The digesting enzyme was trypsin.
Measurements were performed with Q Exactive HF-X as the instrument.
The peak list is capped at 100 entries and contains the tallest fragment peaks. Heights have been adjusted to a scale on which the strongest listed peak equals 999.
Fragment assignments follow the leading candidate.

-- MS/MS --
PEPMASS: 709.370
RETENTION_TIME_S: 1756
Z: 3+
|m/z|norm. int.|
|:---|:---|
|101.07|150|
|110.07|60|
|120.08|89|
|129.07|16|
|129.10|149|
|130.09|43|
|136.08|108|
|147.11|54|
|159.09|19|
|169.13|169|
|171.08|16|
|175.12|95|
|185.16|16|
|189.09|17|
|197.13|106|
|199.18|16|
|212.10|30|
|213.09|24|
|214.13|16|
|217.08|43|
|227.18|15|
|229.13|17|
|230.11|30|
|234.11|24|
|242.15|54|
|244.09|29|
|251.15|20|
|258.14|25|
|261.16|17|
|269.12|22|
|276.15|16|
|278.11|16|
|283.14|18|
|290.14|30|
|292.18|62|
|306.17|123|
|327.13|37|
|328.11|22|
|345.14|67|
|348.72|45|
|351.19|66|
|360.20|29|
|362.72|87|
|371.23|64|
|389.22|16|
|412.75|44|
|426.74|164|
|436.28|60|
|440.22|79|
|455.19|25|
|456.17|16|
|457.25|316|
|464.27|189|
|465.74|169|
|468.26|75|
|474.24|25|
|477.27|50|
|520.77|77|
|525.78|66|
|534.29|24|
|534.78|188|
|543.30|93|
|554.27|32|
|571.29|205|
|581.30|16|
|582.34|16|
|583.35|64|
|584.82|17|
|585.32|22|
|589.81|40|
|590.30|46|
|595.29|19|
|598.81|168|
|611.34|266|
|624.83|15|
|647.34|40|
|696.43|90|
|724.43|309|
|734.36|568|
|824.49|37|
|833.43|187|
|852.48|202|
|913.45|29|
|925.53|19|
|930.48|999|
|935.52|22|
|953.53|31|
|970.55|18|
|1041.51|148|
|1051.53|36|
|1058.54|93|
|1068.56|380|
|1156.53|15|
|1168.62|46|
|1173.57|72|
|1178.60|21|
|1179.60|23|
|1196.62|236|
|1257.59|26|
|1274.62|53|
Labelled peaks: immonium Q = 101.07; immonium H = 110.07; immonium F = 120.08; immonium Y = 136.08; int(PV-CO) = 169.13; y_1 = 175.12; int(TD-CO) = 189.09; int(PV) = 197.13; int(NP) = 212.10; b_2 = 214.13; int(TD) = 217.08; y_4 2+ = 229.13; int(QT) = 230.11; int(LQ) = 242.15; int(DQ) = 244.09; int(HL) = 251.15; int(LF) = 261.16; int(NPG) = 269.12; int(YN) = 278.11; int(PGQ) = 283.14; b_5 2+ = 306.17; int(QTD-H2O) = 327.13; int(QTD) = 345.14; b_3 = 351.19; y_3 = 360.20; b_6 2+ = 362.72; int(FLQ) = 389.22; b_7 2+ = 426.74; a_4 = 436.28; y_4-NH3 = 440.22; y_4 = 457.25; b_4 = 464.27; y_8 2+ = 465.74; b_8-H2O 2+ = 468.26; int(PVYN) = 474.24; b_8 2+ = 477.27; b_9-H2O 2+ = 525.78; b_9 2+ = 534.78; y_5-NH3 = 554.27; y_5 = 571.29; a_5 = 583.35; b_10-H2O 2+ = 589.81; b_10-NH3 2+ = 590.30; b_10 2+ = 598.81; b_5 = 611.34; b_11 2+ = 647.34; a_6 = 696.43; b_6 = 724.43; y_6 = 734.36; a_7 = 824.49; y_7 = 833.43; b_7 = 852.48; y_8-NH3 = 913.45; a_8 = 925.53; y_8 = 930.48; b_8-H2O = 935.52; b_8 = 953.53; y_9-NH3 = 1041.51; b_9-NH3 = 1051.53; y_9 = 1058.54; b_9 = 1068.56; y_10-NH3 = 1156.53; a_10 = 1168.62; y_10 = 1173.57; b_10-H2O = 1178.60; b_10-NH3 = 1179.60; b_10 = 1196.62; y_11-NH3 = 1257.59; y_11 = 1274.62
Proposed sequence: RGHLFLQTDQPVYNPGQR
Conf.: 99%
Formula: C94H144N30O27
Calculated mass: 2125.0817 Da
Share of listed intensity explained: 88%
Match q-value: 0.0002
Neutral mass: 2125.088 Da
Order not shown by the fragments: R1-G2, G16-Q17